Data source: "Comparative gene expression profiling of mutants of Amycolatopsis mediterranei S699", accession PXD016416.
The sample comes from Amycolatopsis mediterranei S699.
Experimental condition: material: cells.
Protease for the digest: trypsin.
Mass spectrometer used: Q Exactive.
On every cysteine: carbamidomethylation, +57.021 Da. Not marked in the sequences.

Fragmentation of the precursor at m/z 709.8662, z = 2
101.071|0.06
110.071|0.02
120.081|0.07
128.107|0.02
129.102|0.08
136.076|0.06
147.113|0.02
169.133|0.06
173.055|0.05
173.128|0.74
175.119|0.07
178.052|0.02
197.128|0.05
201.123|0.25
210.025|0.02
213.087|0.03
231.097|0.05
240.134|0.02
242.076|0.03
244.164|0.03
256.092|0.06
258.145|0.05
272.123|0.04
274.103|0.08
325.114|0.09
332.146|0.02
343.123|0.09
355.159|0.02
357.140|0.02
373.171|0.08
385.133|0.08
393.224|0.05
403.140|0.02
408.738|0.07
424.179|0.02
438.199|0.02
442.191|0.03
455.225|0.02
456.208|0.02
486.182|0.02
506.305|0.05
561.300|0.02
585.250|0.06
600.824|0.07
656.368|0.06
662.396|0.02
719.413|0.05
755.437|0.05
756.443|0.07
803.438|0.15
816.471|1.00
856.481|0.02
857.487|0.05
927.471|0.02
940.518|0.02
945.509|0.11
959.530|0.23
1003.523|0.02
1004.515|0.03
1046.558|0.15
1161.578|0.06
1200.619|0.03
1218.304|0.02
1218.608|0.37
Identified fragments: 120.081 immonium F, 173.055 internal-GD, 173.128 a2+, 175.119 y1+, 201.123 b2+, 213.087 internal-TE-H2O, 231.097 internal-TE, 240.134 b3-H2O+, 256.092 internal-GDT-H2O, 258.145 b3+, 272.123 internal-VGD, 274.103 internal-GDT, 355.159 b4-H2O+, 373.171 b4+, 393.224 y3+, 408.738 y8++, 456.208 b5-H2O+, 506.305 y4+, 585.250 b6-H2O+, 662.396 y6+, 719.413 y7+, 816.471 y8+, 945.509 y9+, 1046.558 y10+, 1161.578 y11+, 1218.608 y12+
Top candidate: TVGDTEPGGVIAFR [secure, 99%]
Modified residues: none
Molecular formula: C62H99N17O21
Calculated monoisotopic mass: 1417.7201 Da
Mass error: -1.6 ppm
Bond coverage: 10 of 13
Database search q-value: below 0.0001
Protein's organism: Amycolatopsis mediterranei
Observed mass: 1417.718 Da